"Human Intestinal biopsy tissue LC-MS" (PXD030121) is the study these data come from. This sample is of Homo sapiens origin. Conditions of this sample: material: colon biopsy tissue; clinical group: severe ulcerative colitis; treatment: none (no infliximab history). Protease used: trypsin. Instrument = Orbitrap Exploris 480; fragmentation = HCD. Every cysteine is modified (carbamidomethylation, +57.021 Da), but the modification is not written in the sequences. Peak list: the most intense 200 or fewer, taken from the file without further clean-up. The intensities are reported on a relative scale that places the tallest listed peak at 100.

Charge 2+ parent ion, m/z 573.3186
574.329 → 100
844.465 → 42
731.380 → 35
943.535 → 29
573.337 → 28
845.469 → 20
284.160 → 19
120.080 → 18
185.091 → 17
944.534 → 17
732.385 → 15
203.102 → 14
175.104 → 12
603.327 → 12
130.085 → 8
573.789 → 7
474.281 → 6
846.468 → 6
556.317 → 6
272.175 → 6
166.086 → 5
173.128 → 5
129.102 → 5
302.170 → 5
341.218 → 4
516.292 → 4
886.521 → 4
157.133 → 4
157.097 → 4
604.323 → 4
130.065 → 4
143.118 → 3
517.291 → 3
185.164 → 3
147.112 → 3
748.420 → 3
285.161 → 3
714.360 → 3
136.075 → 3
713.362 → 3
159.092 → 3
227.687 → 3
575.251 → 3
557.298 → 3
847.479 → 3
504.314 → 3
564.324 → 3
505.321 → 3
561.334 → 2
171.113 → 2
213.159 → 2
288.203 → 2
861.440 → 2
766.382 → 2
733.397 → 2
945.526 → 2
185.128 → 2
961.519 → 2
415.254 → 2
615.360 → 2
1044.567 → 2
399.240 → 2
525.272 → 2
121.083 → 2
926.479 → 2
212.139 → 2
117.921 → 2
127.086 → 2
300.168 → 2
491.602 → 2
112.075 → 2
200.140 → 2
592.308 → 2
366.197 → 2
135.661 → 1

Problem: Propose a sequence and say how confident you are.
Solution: TTVLQEWLR
Estimated confidence: high

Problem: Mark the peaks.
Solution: 159.092 is immonium W | 175.104 is a2 | 185.091 is b2-H2O | 185.164 is int VL-CO | 203.102 is b2 | 213.159 is int VL | 272.175 is int WL-CO | 284.160 is b3-H2O | 285.161 is b3-H2O M+1 | 288.203 is y2 | 300.168 is int WL | 302.170 is b3 | 341.218 is int VLQ | 366.197 is y5²⁺ | 415.254 is b4 | 474.281 is y3 | 603.327 is y4 | 713.362 is y5-H2O | 714.360 is y5-NH3 | 731.380 is y5 | 732.385 is y5 M+1 | 844.465 is y6 | 845.469 is y6 M+1 | 846.468 is y6 M+2 | 943.535 is y7 | 944.534 is y7 M+1 | 1044.567 is y8

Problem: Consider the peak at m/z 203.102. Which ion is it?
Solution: The ion at m/z 203.102 is b2, corresponding to the first 2 residues (TT), charge 1+.